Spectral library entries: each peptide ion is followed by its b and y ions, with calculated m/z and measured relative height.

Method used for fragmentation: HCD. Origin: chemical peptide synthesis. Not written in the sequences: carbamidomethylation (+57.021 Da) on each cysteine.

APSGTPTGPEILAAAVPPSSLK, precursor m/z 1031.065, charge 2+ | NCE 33
    147.113 : 22 "y1"
    169.097 : 25 "b2"
    256.129 : 26 "b3"
    260.197 : 11 "y2"
    313.151 : 24 "b4"
    347.229 : 17 "y3"
    414.198 : 92 "b5"
    434.261 : 15 "y4"
    531.314 : 80 "y5"
    612.299 : 22 "b7"
    628.366 : 1000 "y6"
    669.320 : 15 "b8"
    727.435 : 56 "y7"
    798.472 : 42 "y8"
    824.469 : 69 "y17^2"
    869.509 : 62 "y9"
    895.416 : 12 "b10"
    903.504 : 12 "y19^2"
    940.546 : 61 "y10"
    995.546 : 18 "y21^2"
    1008.500 : 33 "b11"
    1053.630 : 56 "y11"
    1121.584 : 28 "b12"
    1166.714 : 9 "y12"
    1192.621 : 27 "b13"
    1263.658 : 26 "b14"
    1334.695 : 32 "b15"
    1392.810 : 33 "y14"
    1433.763 : 40 "b16"
    1449.831 : 34 "y15"
    1647.932 : 56 "y17"

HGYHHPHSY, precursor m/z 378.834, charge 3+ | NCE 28
    182.081 : 1000 "y1"
    195.088 : 152 "b2"
    248.109 : 107 "b4^2"
    269.113 : 493 "y2"
    316.638 : 149 "b5^2"
    320.646 : 250 "y5^2"
    358.151 : 274 "b3"
    406.172 : 201 "y3"
    433.694 : 289 "b7^2"
    477.210 : 91 "b8^2"
    495.210 : 733 "b4"
    503.225 : 403 "y4"
    632.269 : 382 "b5"
    729.322 : 103 "b6"

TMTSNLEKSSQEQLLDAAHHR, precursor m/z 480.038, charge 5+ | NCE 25
    175.119 : 119 "y1"
    225.122 : 58 "y3^2"
    233.095 : 198 "b2"
    260.641 : 21 "y4^2"
    296.159 : 177 "y5^2"
    311.507 : 32 "y8^3"
    312.178 : 112 "y2"
    334.143 : 63 "b3"
    353.673 : 395 "y6^2"
    410.215 : 930 "y7^2"
    449.237 : 152 "y3"
    453.223 : 25 "b8^2"
    466.757 : 1000 "y8^2"
    520.274 : 75 "y4"
    530.786 : 282 "y9^2"
    535.218 : 98 "b5"
    540.255 : 50 "b10^2"
    540.613 : 75 "y14^3"
    591.311 : 116 "y5"
    595.307 : 233 "y10^2"
    604.285 : 100 "b11^2"
    621.322 : 104 "y16^3"
    659.336 : 120 "y17^3"
    659.337 : 120 "y11^2"
    668.806 : 81 "b12^2"
    706.338 : 277 "y6"
    732.835 : 37 "b13^2"
    746.369 : 39 "y13^2"
    819.422 : 51 "y7"

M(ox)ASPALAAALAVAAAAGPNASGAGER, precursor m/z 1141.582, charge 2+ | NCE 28
    175.119 : 75 "y1"
    219.080 : 168 "b2"
    306.112 : 124 "b3"
    361.183 : 51 "y3"
    474.202 : 95 "b5"
    489.242 : 71 "y5"
    576.274 : 69 "y6"
    587.286 : 194 "b6"
    658.323 : 253 "b7"
    729.360 : 209 "b8"
    800.397 : 310 "b9"
    858.406 : 311 "y9"
    913.481 : 301 "b10"
    915.428 : 1000 "y10"
    984.518 : 287 "b11"
    986.465 : 618 "y11"
    1057.502 : 486 "y12"
    1083.587 : 254 "b12"
    1128.539 : 566 "y13"
    1154.624 : 184 "b13"
    1199.576 : 789 "y14"
    1225.661 : 142 "b14"
    1296.698 : 124 "b15"
    1298.645 : 540 "y15"
    1367.735 : 65 "b16"
    1369.682 : 458 "y16"
    1424.757 : 38 "b17"
    1482.766 : 318 "y17"
    1553.803 : 260 "y18"
    1624.840 : 214 "y19"
    1695.877 : 159 "y20"
    1977.051 : 53 "y23"

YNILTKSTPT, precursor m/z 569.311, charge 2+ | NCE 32
    120.066 : 59 "y1"
    217.118 : 621 "y2"
    278.114 : 1000 "b2"
    318.166 : 40 "y3"
    391.198 : 211 "b3"
    504.282 : 19 "b4"
    533.293 : 96 "y5"
    605.329 : 18 "b5"
    634.341 : 374 "y6"
    747.425 : 355 "y7"
    820.456 : 15 "b7"
    860.509 : 157 "y8"
    921.504 : 61 "b8"
    974.552 : 46 "y9"
    1018.557 : 12 "b9"

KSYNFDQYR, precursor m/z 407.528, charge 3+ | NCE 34
    175.119 : 1000 "y1"
    216.134 : 50 "b2"
    338.182 : 298 "y2"
    379.198 : 110 "b3"
    466.241 : 471 "y3"
    493.241 : 96 "b4"
    581.268 : 297 "y4"
    640.309 : 31 "b5"
    728.336 : 39 "y5"
    755.336 : 12 "b6"

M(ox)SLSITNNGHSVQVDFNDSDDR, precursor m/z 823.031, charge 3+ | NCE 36
    175.119 : 637 "y1"
    235.075 : 1000 "b2"
    290.146 : 869 "y2"
    348.159 : 667 "b3"
    492.205 : 715 "y4"
    607.232 : 91 "y5"
    868.343 : 714 "y7"
    960.409 : 131 "y17^2"
    983.370 : 397 "y8"
    1060.467 : 102 "y19^2"
    1082.438 : 357 "y9"
    1210.497 : 469 "y10"
    1309.566 : 446 "y11"
    1396.598 : 494 "y12"

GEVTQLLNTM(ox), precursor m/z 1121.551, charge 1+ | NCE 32
    166.053 : 474 "y1"
    187.071 : 617 "b2"
    267.101 : 991 "y2"
    286.140 : 821 "b3"
    381.144 : 443 "y3"
    387.187 : 697 "b4"
    494.228 : 322 "y4"
    515.246 : 485 "b5"
    607.312 : 195 "y5"
    628.330 : 1000 "b6"
    741.414 : 320 "b7"
    855.457 : 73 "b8"

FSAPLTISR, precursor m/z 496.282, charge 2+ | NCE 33
    175.119 : 74 "y1"
    235.108 : 236 "b2"
    238.645 : 2 "y4^2"
    262.151 : 71 "y2"
    295.187 : 12 "y5^2"
    306.145 : 10 "b3"
    343.713 : 1000 "y6^2"
    375.235 : 117 "y3"
    379.232 : 106 "y7^2"
    403.198 : 6 "b4"
    476.283 : 530 "y4"
    516.282 : 2 "b5"
    589.367 : 270 "y5"
    686.420 : 964 "y6"
    757.457 : 295 "y7"
    844.489 : 250 "y8"

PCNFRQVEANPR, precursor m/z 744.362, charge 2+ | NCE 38
    175.119 : 450 "y1"
    258.091 : 514 "b2"
    272.172 : 687 "y2"
    372.134 : 306 "b3"
    386.215 : 141 "y3"
    402.185 : 97 "b6^2"
    457.252 : 1000 "y4"
    516.240 : 214 "b8^2"
    551.759 : 187 "b9^2"
    558.799 : 158 "y9^2"
    586.294 : 290 "y5"
    608.780 : 101 "b10^2"
    615.821 : 123 "y10^2"
    675.303 : 327 "b5"
    685.363 : 374 "y6"
    695.836 : 132 "y11^2"
    813.421 : 606 "y7"
    1031.473 : 663 "b8"
    1102.510 : 226 "b9"
    1216.553 : 813 "b10"
    1313.606 : 125 "b11"

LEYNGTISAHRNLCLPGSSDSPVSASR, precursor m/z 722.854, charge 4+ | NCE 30
    175.119 : 47 "y1"
    243.134 : 517 "b2"
    262.151 : 42 "y2"
    308.674 : 565 "y6^2"
    333.188 : 87 "y3"
    352.190 : 106 "y7^2"
    406.197 : 40 "b3"
    420.220 : 685 "y4"
    519.289 : 367 "y5"
    543.932 : 15 "b14^3"
    573.773 : 240 "y12^2"
    616.341 : 1000 "y6"
    630.315 : 15 "y13^2"
    678.309 : 12 "b6"
    678.836 : 32 "b12^2"
    703.373 : 346 "y7"
    729.348 : 8 "b20^3"
    735.378 : 45 "b13^2"
    758.359 : 35 "b21^3"
    790.392 : 25 "y23^3"
    790.710 : 37 "b22^3"
    791.393 : 15 "b7"
    815.394 : 220 "b14^2"
    818.400 : 195 "y8"
    828.407 : 47 "y24^3"
    871.936 : 238 "b15^2"
    878.425 : 11 "b8"
    882.761 : 114 "y25^3"
    905.432 : 133 "y9"
    905.433 : 133 "b26^3"
    920.462 : 65 "b16^2"
    925.775 : 24 "y26^3"
    948.973 : 74 "b17^2"
    949.463 : 78 "b9"
    970.474 : 36 "y18^2"
    992.464 : 86 "y10"
    992.489 : 86 "b18^2"
    1005.992 : 13 "y19^2"
    1049.486 : 151 "y11"
    1049.508 : 151 "y20^2"
    1086.521 : 22 "b10"
    1093.518 : 151 "b20^2"
    1137.034 : 132 "b21^2"
    1146.539 : 237 "y12"
    1185.561 : 12 "b22^2"
    1259.623 : 13 "y13"
    1742.864 : 13 "b15"

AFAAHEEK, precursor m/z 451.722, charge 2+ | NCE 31
    147.113 : 149 "y1"
    219.113 : 449 "b2"
    271.632 : 37 "y4^2"
    276.155 : 69 "y2"
    290.150 : 113 "b3"
    307.151 : 87 "y5^2"
    342.669 : 130 "y6^2"
    405.198 : 75 "y3"
    416.203 : 325 "y7^2"
    542.257 : 282 "y4"
    613.294 : 341 "y5"
    684.331 : 1000 "y6"
    831.400 : 122 "y7"